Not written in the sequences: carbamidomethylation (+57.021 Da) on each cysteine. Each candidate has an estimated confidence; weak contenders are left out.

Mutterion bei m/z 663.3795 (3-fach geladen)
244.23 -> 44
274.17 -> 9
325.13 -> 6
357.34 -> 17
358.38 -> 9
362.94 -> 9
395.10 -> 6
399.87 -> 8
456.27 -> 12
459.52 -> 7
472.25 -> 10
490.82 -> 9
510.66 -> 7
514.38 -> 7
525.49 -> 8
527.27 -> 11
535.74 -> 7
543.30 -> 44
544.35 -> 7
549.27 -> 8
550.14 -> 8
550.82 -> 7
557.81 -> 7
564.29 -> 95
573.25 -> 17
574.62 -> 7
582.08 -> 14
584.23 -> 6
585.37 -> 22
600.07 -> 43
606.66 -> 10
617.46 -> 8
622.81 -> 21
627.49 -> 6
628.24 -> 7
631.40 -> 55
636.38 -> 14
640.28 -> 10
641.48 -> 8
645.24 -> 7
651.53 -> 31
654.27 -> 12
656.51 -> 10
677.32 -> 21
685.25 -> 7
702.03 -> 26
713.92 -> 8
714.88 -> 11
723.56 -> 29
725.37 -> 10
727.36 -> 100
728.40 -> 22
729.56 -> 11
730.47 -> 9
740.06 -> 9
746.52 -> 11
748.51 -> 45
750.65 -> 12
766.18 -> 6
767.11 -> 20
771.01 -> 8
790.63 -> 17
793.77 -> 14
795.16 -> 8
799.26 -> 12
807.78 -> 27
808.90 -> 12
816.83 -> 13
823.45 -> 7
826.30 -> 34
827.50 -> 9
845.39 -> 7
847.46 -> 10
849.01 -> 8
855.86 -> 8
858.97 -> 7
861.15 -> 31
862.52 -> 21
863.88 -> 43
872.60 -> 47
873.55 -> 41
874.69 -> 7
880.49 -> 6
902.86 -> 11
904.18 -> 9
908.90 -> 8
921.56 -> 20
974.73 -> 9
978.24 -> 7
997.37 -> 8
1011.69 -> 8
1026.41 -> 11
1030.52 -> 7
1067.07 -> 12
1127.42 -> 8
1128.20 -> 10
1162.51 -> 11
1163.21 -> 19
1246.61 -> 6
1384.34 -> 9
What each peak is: y2 +PK at 244.23, y3 +L at 357.34, y4 +V at 456.27, y5 +S at 543.30, y6 +L at 656.51, y7 +A at 727.36, y8 +V at 826.30, y10 +GF at 1030.52, y11 +P at 1127.42, y11(2+) at 564.29, y12(2+) +A at 600.07, y14(2+) +GF at 702.03, b9 at 861.15, b12 +PGF at 1162.51, b12(2+) at 582.08, b13(2+) +V at 631.40, b15(2+) +AL at 723.56, b16(2+) +S at 767.11, b17(2+) +V at 816.83, b18(2+) +L at 872.60, b19(2+) +P at 921.56, b11-H2O at 997.37, b18-H2O(2+) at 863.88, y5 iso1 at 544.35, y7 iso1 at 728.40, y8 iso1 at 827.50
Best candidate: LKADASGFAPGFVALSVLPK, very strong
Modifications: none
Formula: C94H150N22O25
Theoretical neutral mass: 1987.1142 Da
Explained intensity: 48%
Stretches of unproven order: L1-S6, G7-F8, G11-F12

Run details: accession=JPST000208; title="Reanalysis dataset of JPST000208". The analysed material came from Homo sapiens. Conditions of this sample: material: cultured cells; health: colorectal cancer; mixed cell lines: SW480 (non-metastatic) and SW620 (metastatic). The sample was digested using trypsin. Instrument used: LTQ Orbitrap Velos. Fragments were measured at unit resolution, so match them within 0.5 m/z.